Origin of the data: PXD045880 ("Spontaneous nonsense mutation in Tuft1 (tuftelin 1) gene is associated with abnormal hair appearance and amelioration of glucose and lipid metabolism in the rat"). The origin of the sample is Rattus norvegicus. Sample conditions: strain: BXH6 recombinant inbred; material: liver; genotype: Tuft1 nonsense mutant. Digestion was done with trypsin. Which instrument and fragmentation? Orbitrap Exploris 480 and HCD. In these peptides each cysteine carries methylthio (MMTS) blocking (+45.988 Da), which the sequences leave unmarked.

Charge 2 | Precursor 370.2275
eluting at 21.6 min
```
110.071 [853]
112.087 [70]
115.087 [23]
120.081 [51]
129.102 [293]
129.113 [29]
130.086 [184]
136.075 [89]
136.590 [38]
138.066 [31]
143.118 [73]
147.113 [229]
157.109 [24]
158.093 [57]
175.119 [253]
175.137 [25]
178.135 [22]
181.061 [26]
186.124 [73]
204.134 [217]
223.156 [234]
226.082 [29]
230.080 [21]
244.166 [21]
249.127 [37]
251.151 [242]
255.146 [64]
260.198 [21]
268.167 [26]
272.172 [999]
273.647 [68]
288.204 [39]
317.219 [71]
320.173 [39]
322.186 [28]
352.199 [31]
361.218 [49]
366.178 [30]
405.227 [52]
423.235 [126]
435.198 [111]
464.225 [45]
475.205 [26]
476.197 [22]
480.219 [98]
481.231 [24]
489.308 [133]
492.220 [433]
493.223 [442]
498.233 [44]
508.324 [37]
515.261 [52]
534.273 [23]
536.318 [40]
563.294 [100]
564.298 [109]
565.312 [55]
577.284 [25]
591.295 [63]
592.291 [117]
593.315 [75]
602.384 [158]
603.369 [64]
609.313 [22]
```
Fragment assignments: 147.11: y1+, 204.13: y2+, 317.22: y3+, 489.31: y5+, 602.38: y6+, 251.15: b2+, 352.20: b3+, 423.24: b4+, 536.32: b5+, 129.10: y1-H2O+, 130.09: y1-NH3+, 186.12: y2-H2O+, 405.23: b4-H2O+, 223.16: a2+, 508.32: a5+, 361.22: precursor-H2O++, 110.07: imm H
Best hit: HLTALGK, 99%
Modifications: none
Chemical formula: C33H58N10O9
Theoretical neutral mass: 738.4388 Da
Precursor mass error: +2.2 ppm
Explained intensity: 42%
Precursor neutral mass: 738.440 Da